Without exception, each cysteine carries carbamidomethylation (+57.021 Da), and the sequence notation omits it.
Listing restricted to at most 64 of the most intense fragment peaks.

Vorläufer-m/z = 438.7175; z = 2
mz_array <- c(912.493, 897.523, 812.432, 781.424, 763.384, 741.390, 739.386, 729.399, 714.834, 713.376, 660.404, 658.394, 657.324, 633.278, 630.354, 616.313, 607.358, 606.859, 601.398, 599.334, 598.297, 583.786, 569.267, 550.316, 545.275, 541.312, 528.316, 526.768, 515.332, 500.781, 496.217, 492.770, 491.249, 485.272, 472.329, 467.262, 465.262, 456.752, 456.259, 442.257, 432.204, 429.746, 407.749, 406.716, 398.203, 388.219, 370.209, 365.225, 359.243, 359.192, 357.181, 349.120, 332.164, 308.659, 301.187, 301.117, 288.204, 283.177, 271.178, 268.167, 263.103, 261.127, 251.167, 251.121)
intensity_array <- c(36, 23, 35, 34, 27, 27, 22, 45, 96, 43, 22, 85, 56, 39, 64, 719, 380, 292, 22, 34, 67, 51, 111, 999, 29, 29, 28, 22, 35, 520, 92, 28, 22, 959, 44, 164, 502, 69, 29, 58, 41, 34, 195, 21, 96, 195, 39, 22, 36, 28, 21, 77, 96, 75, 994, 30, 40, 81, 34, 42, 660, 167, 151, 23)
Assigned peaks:
* 359.19 = y3 +DPK
* 545.28 = y4 +W
* 616.31 = y5 +A
* 308.66 = y5++
* 729.40 = y6 +L
* 261.13 = b2 +M[+15.9949]L
* 332.16 = b3 +A
* 633.28 = b5 +WD
* 598.30 = y5-H2O
* 268.17 = b3-CH4SO
Proposed sequence: M[+15.9949]LAWDPK [high]
Chemical formula: C40H61N9O11S | Theoretical neutral mass: 875.4211 Da | Mass error: -0.8 ppm | Share of listed intensity explained: 14% | Protein match: Aconitate hydratase (acnA, Q1DCK3) | Protein positions: 64-70 | Organism: Myxococcus xanthus | Stretches of unproven order: P6-K7

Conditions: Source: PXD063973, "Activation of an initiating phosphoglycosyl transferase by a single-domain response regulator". Organism of origin: Myxococcus xanthus DK 1622. Conditions of this sample: strain: DK1622 background; material: cells. Protease for the digest: trypsin. Mass spectrometer: Orbitrap Exploris 480. Fragmentation method: HCD.